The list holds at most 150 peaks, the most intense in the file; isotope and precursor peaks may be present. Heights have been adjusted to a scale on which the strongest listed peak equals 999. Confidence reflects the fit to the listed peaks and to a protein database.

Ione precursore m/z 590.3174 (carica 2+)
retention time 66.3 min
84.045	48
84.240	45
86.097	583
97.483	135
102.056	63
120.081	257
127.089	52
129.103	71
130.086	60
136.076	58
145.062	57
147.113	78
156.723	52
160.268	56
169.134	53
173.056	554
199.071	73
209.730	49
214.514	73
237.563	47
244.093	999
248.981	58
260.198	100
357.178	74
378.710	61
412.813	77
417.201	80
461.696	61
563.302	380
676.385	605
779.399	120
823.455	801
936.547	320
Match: DGALFLSSELK
Estimated confidence: 0.99
Calculated monoisotopic mass: 1178.6183 Da | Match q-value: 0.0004 | Precursor neutral mass: 1178.620 Da | Order not fixed by the main ion series: D1-G2, S7-E9
Fragment matches:
- 147.11: y1
- 260.20: y2
- 563.30: y5
- 676.39: y6
- 823.46: y7
- 936.55: y8
- 173.06: b2
- 244.09: b3
- 357.18: b4
- 129.10: y1-H2O
- 130.09: y1-NH3
- 145.06: a2
- 417.20: int(LSSE)
- 84.05: immonium E-H2O
- 86.10: immonium L/I
- 102.06: immonium E
- 120.08: immonium F

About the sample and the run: The sample was taken from Paramecium tetraurelia. Proteins were cut into peptides with trypsin. Run on timsTOF Pro 2.